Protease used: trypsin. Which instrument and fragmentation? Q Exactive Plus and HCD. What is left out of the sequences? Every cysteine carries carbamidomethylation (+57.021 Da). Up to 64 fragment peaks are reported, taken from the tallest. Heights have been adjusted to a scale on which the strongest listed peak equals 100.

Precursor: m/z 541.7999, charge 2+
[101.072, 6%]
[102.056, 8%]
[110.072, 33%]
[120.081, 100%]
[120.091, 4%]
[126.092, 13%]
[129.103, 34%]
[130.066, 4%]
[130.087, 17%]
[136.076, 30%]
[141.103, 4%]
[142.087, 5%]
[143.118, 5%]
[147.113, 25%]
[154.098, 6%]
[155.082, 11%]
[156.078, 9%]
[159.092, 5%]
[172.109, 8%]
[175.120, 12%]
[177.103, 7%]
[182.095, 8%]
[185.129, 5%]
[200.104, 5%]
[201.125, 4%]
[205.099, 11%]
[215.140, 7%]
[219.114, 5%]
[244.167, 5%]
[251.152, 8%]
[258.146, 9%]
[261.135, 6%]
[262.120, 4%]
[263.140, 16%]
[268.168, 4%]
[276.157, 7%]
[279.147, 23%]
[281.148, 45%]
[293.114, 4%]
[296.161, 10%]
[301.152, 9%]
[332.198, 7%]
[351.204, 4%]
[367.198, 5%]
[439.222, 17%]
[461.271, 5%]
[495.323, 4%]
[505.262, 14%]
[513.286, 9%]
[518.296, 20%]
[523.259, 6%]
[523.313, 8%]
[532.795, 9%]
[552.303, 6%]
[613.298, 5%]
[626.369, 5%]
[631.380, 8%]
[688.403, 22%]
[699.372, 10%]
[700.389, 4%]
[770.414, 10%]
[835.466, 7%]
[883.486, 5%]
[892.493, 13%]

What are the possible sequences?
* QALAFIYEK	very strong

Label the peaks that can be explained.
101.072,a1
102.056,immonium E
120.081,immonium F
129.103,y1-18
130.087,y1-17
136.076,immonium Y
147.113,y1
172.109,a2
182.095,b2-18
185.129,int AL
200.104,b2
219.114,int AF
258.146,y2-18
276.157,y2
293.114,int YE
296.161,b3-17
332.198,int LAF
367.198,b4-17
439.222,y3
513.286,b5-18
532.795,parent-18^2
552.303,y4
626.369,b6-18
699.372,y5
770.414,y6
883.486,y7

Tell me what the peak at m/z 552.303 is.
m/z 552.303: y4, the last 4 residues (IYEK), charge 1+.

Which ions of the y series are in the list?
y1, y2, y3, y4, y5, y6 and y7.

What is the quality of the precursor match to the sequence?
The m/z calculates to 541.7977, so the error is +4.1 ppm.

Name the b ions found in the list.
b2.